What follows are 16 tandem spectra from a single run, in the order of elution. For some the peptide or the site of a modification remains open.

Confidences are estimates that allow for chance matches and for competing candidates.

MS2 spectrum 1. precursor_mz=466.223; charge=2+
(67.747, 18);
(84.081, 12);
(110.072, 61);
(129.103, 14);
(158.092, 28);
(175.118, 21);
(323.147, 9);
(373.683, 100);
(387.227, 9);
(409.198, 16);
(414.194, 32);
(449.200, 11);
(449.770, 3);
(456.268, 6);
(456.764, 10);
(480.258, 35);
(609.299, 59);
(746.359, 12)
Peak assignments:
y1: 175.118
y4: 480.258
y5: 609.299
y6: 746.359
y6^2: 373.683
y7^2: 409.198
b3: 323.147
a2: 158.092
H immonium: 110.072
Rank 1: NAHEAYAR
Estimated confidence: 95%
Modifications: none; Protein: 4-hydroxyphenylpyruvate dioxygenase (hpd, Q88HC7); Order taken from the database: A5-A7

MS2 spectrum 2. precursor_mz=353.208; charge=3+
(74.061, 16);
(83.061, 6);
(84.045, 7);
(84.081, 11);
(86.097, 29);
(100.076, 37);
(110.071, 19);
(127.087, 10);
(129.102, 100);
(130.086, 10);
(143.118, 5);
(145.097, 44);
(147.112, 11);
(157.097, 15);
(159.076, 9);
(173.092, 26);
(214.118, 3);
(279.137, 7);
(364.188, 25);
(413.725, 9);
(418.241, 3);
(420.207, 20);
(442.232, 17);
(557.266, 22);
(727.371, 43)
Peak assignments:
y1: 147.112
y1^2: 74.061
b5: 442.232
y1-H2O: 129.102
y1-NH3: 130.086
E-H2O immonium: 84.045
K-NH3 immonium: 84.081
Rank 1: VVGEGRANKK
Estimated confidence: 35%

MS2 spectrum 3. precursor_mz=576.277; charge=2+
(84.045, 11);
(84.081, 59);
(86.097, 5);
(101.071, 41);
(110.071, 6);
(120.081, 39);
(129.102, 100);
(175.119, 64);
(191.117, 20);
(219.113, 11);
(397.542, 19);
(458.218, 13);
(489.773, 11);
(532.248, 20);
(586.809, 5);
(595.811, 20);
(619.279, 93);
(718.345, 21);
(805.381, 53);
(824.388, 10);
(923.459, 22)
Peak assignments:
y1: 175.119
y5: 532.248
y6: 619.279
y7: 718.345
y8: 805.381
b2: 219.113
y9-H2O^2: 458.218
a2: 191.117
E-H2O immonium: 84.045
Q immonium: 101.071
F immonium: 120.081
Rank 1: FAQSVSGGNER
Estimated confidence: 98%
Modifications: none; Protein: Ferric aerobactin receptor (PP_2193, Q88KU6); Order taken from the database: F1-A2, G7-E10

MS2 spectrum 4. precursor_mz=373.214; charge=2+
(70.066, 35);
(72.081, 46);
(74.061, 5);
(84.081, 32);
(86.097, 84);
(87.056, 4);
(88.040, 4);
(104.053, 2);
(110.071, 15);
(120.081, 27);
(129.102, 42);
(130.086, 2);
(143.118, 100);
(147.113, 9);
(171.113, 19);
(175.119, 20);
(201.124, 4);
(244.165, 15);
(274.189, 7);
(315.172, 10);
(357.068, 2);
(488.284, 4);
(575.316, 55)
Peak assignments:
y1: 175.119
y2: 274.189
y4: 488.284
y5: 575.316
b2: 171.113
a2: 143.118
int. LS: 201.124
V immonium: 72.081
L/I immonium: 86.097
D immonium: 88.040
Rank 1: GLSDVVR
Estimated confidence: 70%

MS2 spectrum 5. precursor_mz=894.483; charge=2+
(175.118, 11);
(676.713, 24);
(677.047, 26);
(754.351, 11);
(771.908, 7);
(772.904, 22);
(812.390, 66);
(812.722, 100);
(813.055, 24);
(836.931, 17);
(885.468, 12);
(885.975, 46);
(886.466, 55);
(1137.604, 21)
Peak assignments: none made
Rank 1: none found

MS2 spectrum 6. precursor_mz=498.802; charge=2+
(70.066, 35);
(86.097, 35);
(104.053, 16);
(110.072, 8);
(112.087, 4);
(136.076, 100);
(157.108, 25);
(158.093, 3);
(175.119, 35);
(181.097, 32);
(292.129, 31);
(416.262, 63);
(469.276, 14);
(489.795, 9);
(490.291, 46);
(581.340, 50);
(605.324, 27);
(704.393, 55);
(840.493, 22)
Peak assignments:
y1: 175.119
y4: 416.262
y8: 840.493
b5: 581.340
y1-H2O: 157.108
y1-NH3: 158.093
precursor-H2O^2: 489.795
precursor-NH3^2: 490.291
P immonium: 70.066
L/I immonium: 86.097
R-NH3 immonium: 112.087
Rank 1: RPVLDLGAR
Estimated confidence: 80%

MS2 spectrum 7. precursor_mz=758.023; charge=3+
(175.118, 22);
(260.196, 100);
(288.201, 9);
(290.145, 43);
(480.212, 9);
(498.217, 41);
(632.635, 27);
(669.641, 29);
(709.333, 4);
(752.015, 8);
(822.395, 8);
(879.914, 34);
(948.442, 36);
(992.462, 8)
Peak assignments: none made
Rank 1: unidentified

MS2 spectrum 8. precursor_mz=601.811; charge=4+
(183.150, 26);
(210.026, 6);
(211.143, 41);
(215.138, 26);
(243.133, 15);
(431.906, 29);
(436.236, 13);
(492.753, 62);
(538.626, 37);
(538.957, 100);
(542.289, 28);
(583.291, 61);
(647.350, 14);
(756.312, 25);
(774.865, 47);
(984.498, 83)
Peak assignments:
y9: 984.498
y9^2: 492.753
y10^2: 542.289
y12^2: 647.350
y12^3: 431.906
b2: 243.133
a2: 215.138
int. LP-CO: 183.150
int. LP: 211.143
Rank 1: ELLPKDENGDPIVPEGPKEAEK
Estimated confidence: 60%

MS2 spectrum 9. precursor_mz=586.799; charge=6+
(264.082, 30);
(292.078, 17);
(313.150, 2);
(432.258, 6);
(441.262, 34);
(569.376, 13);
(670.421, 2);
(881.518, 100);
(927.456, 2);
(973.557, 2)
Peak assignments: none made
Rank 1: no peptide assigned

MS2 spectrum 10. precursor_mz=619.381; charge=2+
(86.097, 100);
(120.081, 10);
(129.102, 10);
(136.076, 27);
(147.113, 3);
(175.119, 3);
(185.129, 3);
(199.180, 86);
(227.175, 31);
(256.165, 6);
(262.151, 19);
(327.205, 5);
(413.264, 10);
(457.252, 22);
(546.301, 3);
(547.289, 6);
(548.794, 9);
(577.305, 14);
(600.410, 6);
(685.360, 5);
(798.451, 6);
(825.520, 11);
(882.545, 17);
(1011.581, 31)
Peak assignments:
y1: 147.113
y6: 600.410
y9: 825.520
y9^2: 413.264
y10: 882.545
y11: 1011.581
b2: 227.175
y1-H2O: 129.102
a2: 199.180
L/I immonium: 86.097
Rank 1: LIEGPGAGVLAIK
Estimated confidence: 85%
Modifications: none; Protein: Acetyl-coenzyme A synthetase 2 (acsA2, Q88DW6); Order taken from the database: P5-A7, G8-I12
Another precursor seems to contribute: IAAALLIDPQGR [z=2] - y1 175.119, b2 185.129, b3 256.165, b4 327.205, y4 457.252, y6 685.360, y7 798.451

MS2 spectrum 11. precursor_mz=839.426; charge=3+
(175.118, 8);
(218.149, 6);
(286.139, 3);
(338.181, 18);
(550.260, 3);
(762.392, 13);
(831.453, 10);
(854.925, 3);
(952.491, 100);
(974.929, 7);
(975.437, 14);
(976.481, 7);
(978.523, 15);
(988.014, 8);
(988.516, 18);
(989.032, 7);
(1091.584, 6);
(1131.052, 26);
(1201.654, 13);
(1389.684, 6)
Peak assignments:
y2: 218.149
y7: 831.453
y8: 978.523
y16^2: 952.491
y17^2: 988.014
y20^2: 1131.052
int. LGD: 286.139
Rank 1: AALGDNAPVDSWDLIFKEENIAK
Estimated confidence: 75%
Alternative assignments: AALGDNAPVDSWDLIFKEENLAK, probability 15%

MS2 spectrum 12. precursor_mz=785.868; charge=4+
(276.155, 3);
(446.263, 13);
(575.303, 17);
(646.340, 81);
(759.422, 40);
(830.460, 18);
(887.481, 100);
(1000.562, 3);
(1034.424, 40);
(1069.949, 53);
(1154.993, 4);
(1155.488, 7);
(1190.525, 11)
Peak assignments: none made
Rank 1: no confident match

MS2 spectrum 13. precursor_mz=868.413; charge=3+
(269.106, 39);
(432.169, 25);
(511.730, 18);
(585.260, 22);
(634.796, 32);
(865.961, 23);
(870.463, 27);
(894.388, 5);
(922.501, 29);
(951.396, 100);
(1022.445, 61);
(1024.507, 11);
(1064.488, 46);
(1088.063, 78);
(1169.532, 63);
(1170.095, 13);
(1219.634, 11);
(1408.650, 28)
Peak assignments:
y8: 951.396
y9: 1064.488
b9: 894.388
b10: 1022.445
b14-H2O: 1408.650
Rank 1: APPANDEQAQFVASILGDTEDTWK
Estimated confidence: 30%
Alternative assignments: APPANDQQAEFVASILGDTEDTWK, probability 30%

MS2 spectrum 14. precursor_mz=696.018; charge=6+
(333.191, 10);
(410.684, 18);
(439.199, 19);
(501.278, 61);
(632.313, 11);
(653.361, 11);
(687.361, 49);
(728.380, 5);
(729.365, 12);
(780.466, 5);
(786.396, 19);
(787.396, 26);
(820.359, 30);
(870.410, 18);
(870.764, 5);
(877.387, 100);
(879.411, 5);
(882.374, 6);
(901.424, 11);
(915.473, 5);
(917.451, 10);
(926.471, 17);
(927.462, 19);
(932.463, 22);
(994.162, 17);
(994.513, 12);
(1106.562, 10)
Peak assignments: none made
Rank 1: none found

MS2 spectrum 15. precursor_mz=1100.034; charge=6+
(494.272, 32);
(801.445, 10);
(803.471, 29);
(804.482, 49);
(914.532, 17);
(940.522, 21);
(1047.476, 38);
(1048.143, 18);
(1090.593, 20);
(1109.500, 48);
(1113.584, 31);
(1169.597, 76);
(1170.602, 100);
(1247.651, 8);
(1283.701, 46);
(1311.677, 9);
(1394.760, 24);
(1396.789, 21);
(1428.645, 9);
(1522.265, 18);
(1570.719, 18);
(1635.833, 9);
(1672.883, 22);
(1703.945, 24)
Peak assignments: none made
Rank 1: no reliable match

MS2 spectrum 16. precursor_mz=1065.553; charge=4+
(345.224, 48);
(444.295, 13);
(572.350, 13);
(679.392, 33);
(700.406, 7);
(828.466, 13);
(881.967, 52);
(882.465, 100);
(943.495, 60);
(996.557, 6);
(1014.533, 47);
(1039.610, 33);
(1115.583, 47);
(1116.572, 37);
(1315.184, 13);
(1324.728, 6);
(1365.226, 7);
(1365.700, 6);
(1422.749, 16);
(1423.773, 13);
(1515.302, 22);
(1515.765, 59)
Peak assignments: none made
Rank 1: none found

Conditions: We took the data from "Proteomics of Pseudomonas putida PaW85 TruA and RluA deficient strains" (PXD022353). The biological source of the sample is Pseudomonas putida KT2440. Recorded for this sample: strain: PaW85 (KT2440 isogenic); material: whole cells; genotype: wild type; medium: M9 glucose + casamino acids; time: mid-log phase. The digesting enzyme was trypsin. The instrument in this experiment was LTQ Orbitrap XL.